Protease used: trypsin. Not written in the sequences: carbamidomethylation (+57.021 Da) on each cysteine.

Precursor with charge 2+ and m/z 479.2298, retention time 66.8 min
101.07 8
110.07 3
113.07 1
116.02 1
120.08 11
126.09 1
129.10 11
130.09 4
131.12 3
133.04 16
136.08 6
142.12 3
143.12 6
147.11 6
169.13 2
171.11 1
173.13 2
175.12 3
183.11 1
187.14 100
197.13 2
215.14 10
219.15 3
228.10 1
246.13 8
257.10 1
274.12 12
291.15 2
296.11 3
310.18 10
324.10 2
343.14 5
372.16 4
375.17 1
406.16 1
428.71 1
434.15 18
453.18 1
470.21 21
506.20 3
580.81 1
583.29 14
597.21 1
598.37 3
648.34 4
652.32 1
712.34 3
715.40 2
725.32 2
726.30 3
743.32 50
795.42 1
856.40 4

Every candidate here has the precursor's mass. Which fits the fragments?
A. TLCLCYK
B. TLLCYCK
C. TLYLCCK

Choice A, TLCLCYK. How many b and y ions match? 10 for A, 7 for B and 6 for C.

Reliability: very strong
Labelled peaks: [(129.10, "y1-H2O"), (130.09, "y1-NH3"), (133.04, "imm. C(cam)"), (136.08, "imm. Y"), (147.11, "y1"), (187.14, "a2"), (197.13, "b2-H2O"), (215.14, "b2"), (246.13, "int. LC-CO"), (274.12, "int. LC"), (296.11, "int. CY-CO"), (310.18, "y2"), (324.10, "int. CY"), (372.16, "y5++"), (375.17, "b3"), (428.71, "y6++"), (434.15, "int. CLC"), (453.18, "y3-NH3"), (470.21, "y3"), (583.29, "y4"), (597.21, "int. CLCY"), (726.30, "y5-NH3"), (743.32, "y5"), (856.40, "y6")]